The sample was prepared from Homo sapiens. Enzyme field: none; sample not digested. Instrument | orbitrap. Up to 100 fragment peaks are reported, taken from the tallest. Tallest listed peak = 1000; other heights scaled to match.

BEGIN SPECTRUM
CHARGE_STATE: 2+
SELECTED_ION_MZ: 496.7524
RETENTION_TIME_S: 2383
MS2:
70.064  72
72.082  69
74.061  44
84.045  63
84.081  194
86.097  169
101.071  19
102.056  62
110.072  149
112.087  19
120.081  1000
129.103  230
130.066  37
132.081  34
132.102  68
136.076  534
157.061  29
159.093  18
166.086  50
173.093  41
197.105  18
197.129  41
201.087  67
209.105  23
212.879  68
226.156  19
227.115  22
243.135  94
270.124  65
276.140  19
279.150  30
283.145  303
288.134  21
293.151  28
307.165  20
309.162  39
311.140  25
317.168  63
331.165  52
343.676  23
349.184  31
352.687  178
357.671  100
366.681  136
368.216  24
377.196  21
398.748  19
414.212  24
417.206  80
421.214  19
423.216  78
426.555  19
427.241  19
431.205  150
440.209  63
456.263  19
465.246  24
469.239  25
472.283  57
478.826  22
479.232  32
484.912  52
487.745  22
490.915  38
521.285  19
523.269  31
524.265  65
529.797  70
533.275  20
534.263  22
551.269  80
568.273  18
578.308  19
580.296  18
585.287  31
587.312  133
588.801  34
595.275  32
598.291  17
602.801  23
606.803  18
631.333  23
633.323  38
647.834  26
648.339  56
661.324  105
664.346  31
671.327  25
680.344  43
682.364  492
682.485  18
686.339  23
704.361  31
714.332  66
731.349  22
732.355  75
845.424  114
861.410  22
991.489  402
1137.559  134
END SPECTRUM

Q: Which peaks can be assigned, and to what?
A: y1 +L = 132.10, y4 +HAE = 469.24, y6 +GR = 682.36, y7 +Y = 845.42, y7^2 = 423.22, b2 +FY = 311.14, b4 +GR = 524.27, b5 +H = 661.32, b5^2 = 331.17, b6 +A = 732.36, b6^2 = 366.68, b7 +E = 861.41, b7^2 = 431.21, y2-H2O = 243.14, y6-H2O = 664.35, y7-H2O^2 = 414.21, b6-H2O^2 = 357.67, a2 = 283.15, a5 = 633.32, a6 = 704.36, precursor-H2O^2 = 487.75, internal AE-CO = 173.09, internal AE = 201.09, internal HA = 209.11, internal YGR = 377.20, imm E-H2O = 84.05, imm L/I = 86.10, imm E = 102.06, imm H = 110.07, imm R-NH3 = 112.09, imm F = 120.08, imm Y = 136.08

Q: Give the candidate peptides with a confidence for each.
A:
#1 FYGRHAEL | almost certain, 99%

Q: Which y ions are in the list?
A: y1, y4, y6 and y7.

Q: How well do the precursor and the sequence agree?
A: The mass error is +2.7 ppm, as the calculated m/z is 496.7511.